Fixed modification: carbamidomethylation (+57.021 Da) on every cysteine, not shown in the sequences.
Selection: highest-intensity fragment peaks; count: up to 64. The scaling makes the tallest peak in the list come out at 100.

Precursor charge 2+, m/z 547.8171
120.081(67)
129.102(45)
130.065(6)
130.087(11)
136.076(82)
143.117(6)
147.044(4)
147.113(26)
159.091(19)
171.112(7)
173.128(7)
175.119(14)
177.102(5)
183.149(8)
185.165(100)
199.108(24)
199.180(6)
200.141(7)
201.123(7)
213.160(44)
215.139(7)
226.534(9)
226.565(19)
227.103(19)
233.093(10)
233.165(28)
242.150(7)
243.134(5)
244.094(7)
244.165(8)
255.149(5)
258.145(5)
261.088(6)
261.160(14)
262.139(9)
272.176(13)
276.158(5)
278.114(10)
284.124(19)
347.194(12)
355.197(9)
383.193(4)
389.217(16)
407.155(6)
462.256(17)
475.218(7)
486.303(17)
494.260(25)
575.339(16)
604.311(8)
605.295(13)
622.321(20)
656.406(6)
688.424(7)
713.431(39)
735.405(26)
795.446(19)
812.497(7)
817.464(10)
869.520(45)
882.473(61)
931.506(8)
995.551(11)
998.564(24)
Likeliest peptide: VLFIQFAEK
Confidence: secure
Other candidates: nothing close
Modified residues: none
Calculated monoisotopic mass: 1093.6172 Da
Taxon: Fervidobacterium pennivorans
Order taken from the database: none
Peak annotations:
- y1, 147.113
- y2, 276.158
- y3, 347.194
- y4, 494.260
- y5, 622.321
- y6, 735.405
- y7, 882.473
- y8, 995.551
- b2, 213.160
- y1-H2O, 129.102
- y1-NH3, 130.087
- y2-H2O, 258.145
- y5-H2O, 604.311
- y5-NH3, 605.295
- b8-NH3, 931.506
- a2, 185.165
- FIQ internal, 389.217
- imm F, 120.081

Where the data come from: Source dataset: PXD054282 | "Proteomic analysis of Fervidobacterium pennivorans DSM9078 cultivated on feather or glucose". The material is from Fervidobacterium pennivorans DSM 9078. Recorded for this sample: strain: DSM 9078; genome: CP003260. Digestion of the proteins employed trypsin. The spectra were recorded on Orbitrap Exploris 480.